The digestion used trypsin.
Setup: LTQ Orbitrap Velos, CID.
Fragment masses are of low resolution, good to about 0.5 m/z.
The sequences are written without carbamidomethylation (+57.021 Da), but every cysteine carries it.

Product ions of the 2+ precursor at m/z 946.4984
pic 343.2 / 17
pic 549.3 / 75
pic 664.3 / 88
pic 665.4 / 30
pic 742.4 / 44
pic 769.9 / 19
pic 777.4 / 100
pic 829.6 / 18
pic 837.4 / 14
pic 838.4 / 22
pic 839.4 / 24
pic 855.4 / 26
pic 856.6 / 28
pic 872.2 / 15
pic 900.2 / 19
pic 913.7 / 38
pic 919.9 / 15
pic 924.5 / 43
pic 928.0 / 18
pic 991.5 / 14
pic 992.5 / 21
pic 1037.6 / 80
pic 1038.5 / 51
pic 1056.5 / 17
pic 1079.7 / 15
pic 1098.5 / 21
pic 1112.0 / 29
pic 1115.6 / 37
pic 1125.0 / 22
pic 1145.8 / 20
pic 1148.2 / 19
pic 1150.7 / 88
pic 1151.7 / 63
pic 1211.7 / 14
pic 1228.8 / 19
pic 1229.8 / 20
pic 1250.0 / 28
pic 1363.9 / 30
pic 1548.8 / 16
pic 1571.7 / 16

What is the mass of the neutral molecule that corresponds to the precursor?
1890.982 Da, found by subtracting 1.00728 from the m/z and multiplying the difference by 2.

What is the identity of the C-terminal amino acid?
Arginine, symbol R.

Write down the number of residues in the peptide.
Residue count: 16.

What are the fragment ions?
549.3 → y4
664.3 → y5 +D
777.4 → y6 +I
924.5 → y7 +F
1037.6 → y8 +L
1150.7 → y9 +L
1363.9 → y11 +NV
1548.8 → y13 +GQ
839.4 → y14 2+ +E
742.4 → b7
855.4 → b8 +L
1115.6 → b10 +LF
1228.8 → b11 +I
837.4 → b8-H2O
838.4 → b8-NH3
1098.5 → b10-NH3
1211.7 → b11-NH3
665.4 → y5 M+1
1038.5 → y8 M+1
1151.7 → y9 M+1

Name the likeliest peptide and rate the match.
DVEGQNVLLFIDNIFR 99%

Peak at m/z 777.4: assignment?
That peak, m/z 777.4, is y6: the last 6 residues (IDNIFR), charge 1+.

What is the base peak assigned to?
The peak at m/z 777.4 belongs to y6, i.e. the last 6 residues (IDNIFR), charge 1+.

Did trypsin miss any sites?
There are none.